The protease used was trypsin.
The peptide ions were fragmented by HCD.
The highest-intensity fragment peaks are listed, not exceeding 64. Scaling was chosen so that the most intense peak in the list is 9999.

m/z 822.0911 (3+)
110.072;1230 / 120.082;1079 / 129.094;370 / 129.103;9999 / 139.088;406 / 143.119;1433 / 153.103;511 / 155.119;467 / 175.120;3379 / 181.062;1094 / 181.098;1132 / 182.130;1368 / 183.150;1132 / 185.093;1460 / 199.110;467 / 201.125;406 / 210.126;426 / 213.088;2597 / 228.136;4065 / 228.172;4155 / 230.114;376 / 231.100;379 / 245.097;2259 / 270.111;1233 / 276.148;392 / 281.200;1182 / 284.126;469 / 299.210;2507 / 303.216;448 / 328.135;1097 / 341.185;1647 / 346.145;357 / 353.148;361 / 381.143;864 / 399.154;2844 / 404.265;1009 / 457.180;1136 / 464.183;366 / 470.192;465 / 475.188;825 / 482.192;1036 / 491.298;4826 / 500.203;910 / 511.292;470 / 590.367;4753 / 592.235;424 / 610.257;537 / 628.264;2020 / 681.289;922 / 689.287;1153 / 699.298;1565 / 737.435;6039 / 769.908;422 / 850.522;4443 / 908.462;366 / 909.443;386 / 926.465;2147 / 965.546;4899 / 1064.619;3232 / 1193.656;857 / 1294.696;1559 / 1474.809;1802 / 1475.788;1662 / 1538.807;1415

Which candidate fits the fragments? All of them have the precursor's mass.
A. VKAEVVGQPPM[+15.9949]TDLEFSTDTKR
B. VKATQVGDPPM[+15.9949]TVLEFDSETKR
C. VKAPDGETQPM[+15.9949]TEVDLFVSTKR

The peptide is VKAPDGETQPM[+15.9949]TEVDLFVSTKR (C). Matched b and y ions stand at 5 for A, 5 for B and 16 for C.

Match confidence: 0.99
Fragment ions:
- y6, 737.44
- y8, 965.55
- y4, 491.30
- y5, 590.37
- y7, 850.52
- b2, 228.17
- y1, 175.12
- y9, 1064.62
- internal PDGE, 399.15
- internal PD, 213.09
- b3, 299.21
- internal PM[+15.9949], 245.10
- b9, 926.47
- internal PDGETQ, 628.26
- y13-CH4SO, 1474.81
- internal PD-CO, 185.09
- y13, 1538.81
- internal PDG, 270.11
- b3-H2O, 281.20
- internal PM[+15.9949]TEVD, 689.29
- internal PM[+15.9949]T-H2O, 328.14
- Imm-F, 120.08
- y3, 404.27
- internal PDGET, 500.20
- y10, 1193.66
- internal PM[+15.9949]TE, 475.19
- b5, 511.29
- internal APD, 284.13
- y2, 303.22
- y13²⁺, 769.91
- b6-NH3²⁺, 276.15
- b9-NH3, 909.44
- internal ET, 231.10
- internal TQ, 230.11
- b9-H2O, 908.46
- internal PM[+15.9949]T, 346.15